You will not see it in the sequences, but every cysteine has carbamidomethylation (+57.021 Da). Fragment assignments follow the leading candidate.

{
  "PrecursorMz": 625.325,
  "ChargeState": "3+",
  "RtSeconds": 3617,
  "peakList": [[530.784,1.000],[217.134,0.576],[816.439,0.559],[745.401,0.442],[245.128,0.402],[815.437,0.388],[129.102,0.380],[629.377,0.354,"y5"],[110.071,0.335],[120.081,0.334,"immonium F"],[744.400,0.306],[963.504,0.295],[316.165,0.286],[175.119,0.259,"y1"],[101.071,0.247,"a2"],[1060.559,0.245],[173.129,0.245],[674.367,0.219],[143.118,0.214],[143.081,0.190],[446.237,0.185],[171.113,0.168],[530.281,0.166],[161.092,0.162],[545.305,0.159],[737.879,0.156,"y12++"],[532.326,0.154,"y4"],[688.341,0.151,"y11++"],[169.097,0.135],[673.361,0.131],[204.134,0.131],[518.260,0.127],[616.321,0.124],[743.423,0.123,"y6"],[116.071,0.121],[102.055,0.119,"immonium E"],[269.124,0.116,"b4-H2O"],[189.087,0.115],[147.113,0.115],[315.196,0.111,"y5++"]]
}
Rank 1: AGGTLVCNKTENPPLFR [high, 90%]
Mods: only the fixed ones; Calculated monoisotopic mass: 1872.9516 Da; Intensity explained: 21%; Organism: Escherichia coli; Order not fixed by the main ion series: A1-L5, C7-E11, P14-F16
Looks chimeric with: STPFAAQVAAER, 2+, precursor 624.32. Ions: b2 189.087 | y4 446.237 | y5 545.305 | y6 673.361 | y7 744.400 | y8 815.437

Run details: Species of origin: Escherichia coli. The sample: strain: K-12; material: cell pellet; medium: M9 minimal medium with glucose. Proteins were digested with trypsin. The mass spectrometer used was Q Exactive Plus, with HCD as the fragmentation method.